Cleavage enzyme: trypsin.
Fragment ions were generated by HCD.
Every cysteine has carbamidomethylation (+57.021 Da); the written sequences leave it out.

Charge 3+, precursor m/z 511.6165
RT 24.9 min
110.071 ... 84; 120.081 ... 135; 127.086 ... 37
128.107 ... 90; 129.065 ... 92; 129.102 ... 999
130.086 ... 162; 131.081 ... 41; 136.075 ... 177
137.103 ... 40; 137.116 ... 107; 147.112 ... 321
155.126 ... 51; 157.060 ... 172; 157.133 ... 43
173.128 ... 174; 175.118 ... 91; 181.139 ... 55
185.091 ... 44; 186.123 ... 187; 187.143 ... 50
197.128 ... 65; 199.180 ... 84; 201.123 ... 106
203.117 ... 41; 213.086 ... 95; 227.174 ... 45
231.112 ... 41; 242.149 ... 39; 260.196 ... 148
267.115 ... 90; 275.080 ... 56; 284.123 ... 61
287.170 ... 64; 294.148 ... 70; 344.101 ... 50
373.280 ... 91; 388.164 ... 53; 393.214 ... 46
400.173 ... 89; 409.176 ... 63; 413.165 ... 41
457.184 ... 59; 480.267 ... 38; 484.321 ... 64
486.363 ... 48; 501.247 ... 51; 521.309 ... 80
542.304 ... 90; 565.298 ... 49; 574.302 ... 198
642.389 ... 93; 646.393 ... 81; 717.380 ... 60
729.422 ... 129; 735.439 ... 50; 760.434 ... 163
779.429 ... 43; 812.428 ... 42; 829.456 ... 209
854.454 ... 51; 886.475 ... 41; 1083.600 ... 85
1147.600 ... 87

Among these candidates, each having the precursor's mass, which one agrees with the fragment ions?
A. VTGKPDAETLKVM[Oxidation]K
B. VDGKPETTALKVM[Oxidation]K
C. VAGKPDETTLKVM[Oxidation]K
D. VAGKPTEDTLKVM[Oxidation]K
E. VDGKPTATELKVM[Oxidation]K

A (VTGKPDAETLKVM[Oxidation]K).

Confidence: very strong, 99%
Annotation:
129.10	y1-H2O
130.09	y1-NH3
147.11	y1
173.13	a2
201.12	b2
242.15	b5^2+
284.12	int. PDA
287.17	int. TGK
294.15	y2
393.21	y3
413.17	int. PDAE
521.31	y4
542.30	y10-CH4SO^2+
565.30	y10-H2O^2+
574.30	y10^2+
717.38	y13^2+
735.44	y6
1083.60	y10-CH4SO
1147.60	y10